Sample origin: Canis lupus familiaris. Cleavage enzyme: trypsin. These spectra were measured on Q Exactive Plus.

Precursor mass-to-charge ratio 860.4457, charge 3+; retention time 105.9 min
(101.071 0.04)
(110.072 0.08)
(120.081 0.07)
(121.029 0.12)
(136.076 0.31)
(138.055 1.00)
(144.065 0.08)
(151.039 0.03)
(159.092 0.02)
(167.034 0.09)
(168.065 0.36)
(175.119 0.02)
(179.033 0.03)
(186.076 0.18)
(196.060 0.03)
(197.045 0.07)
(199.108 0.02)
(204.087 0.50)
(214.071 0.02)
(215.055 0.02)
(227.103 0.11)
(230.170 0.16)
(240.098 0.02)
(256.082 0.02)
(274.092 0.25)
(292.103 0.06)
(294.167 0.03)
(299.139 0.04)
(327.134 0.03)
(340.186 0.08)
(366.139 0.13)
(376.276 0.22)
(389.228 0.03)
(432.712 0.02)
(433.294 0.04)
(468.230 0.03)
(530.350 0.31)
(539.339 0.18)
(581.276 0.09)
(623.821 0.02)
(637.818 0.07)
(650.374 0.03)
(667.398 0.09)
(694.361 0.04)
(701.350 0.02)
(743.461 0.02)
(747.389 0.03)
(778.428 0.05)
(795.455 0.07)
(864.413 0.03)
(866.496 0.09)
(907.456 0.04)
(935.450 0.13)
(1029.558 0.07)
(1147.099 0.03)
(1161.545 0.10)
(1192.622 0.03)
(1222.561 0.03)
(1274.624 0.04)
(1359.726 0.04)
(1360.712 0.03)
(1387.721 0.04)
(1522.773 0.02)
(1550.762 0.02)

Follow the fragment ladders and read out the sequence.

Taking the precursor at m/z 860.4457 with its charge of 3+, we get a neutral mass of 2578.315 Da.

Reading the y ions from the C-terminus, with water plus a proton (19.018) as the start:
y1 376.276: +357.258 = K(+229.16)
y2 539.339: +163.063 = Y
y3 667.398: +128.059 = Q
y4 795.455: +128.057 = Q
y5 866.496: +71.041 = A
y6 1029.558: +163.062 = Y
y7 1192.622: +163.064 = Y
Gap from the last y ion to MH+: 1386.70 = a stretch of undetermined residues

Beginning at a proton (1.007), read the b ions from the N-terminus:
b2 294.167: +293.160 = perhaps H + R (order unknown)
b 701.350: +407.183 = a stretch of undetermined residues
b 864.413: +163.063 = Y
b 935.450: +71.037 = A
b 1161.545: +226.095 = perhaps E + P (order unknown)
b 1274.624: +113.079 = L/I
b 1387.721: +113.097 = L/I

Sequence with mass gaps: [293.160][407.183]YA[226.095]LLYYAQQYK[TMT6plex]. L stands for leucine or isoleucine, which have the same mass.

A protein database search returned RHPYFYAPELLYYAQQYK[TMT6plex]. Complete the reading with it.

293.160 = RH (calculated 293.160)
407.183 = PYF (calculated 407.185)
226.095 = PE (calculated 226.095)
The peptide's calculated mass is 2578.321 Da.

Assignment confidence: secure
Peak identities:
* 376.276 = y1
* 539.339 = y2
* 667.398 = y3
* 795.455 = y4
* 866.496 = y5
* 1029.558 = y6
* 1192.622 = y7
* 294.167 = b2
* 701.350 = b5
* 864.413 = b6
* 432.712 = b6²⁺
* 935.450 = b7
* 468.230 = b7²⁺
* 1161.545 = b9
* 581.276 = b9²⁺
* 1274.624 = b10
* 637.818 = b10²⁺
* 1387.721 = b11
* 694.361 = b11²⁺
* 650.374 = y3-NH3
* 778.428 = y4-NH3
* 907.456 = a7
* 1359.726 = a11
* 340.186 = int PEL
* 101.071 = Imm-Q
* 110.072 = Imm-H
* 120.081 = Imm-F
* 136.076 = Imm-Y
* 230.170 = cleaved tag